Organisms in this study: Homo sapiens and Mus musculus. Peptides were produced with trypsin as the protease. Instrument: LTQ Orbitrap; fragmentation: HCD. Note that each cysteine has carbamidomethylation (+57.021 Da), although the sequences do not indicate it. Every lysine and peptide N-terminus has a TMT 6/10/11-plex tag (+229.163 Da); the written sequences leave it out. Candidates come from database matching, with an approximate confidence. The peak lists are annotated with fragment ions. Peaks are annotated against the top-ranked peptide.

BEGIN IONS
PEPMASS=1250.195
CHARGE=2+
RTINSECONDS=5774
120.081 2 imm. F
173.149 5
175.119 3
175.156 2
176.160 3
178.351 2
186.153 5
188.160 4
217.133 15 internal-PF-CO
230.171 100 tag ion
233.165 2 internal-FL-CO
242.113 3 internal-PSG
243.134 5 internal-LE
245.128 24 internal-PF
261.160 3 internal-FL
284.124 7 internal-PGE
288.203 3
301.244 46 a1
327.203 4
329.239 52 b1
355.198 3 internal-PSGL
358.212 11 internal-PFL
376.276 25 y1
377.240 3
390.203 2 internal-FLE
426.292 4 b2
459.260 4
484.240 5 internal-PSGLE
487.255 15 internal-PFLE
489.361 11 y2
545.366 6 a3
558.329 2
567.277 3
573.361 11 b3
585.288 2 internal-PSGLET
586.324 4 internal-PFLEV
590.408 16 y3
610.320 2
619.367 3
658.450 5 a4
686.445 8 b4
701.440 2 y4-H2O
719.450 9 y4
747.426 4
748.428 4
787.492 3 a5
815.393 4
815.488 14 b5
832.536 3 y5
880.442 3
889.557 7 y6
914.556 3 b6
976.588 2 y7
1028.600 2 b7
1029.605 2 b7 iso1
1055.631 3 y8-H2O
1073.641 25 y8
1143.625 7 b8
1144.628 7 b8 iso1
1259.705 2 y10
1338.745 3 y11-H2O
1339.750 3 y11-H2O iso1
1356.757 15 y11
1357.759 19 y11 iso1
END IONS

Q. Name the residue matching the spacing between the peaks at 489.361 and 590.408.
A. A gap of 101.047 fits threonine (T), residue mass 101.048.

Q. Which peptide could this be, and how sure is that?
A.
- VPFLEVNDPGEPSGLETLK [90%]

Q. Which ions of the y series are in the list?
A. y1, y2, y3, y4, y5, y6, y7, y8, y10 and y11.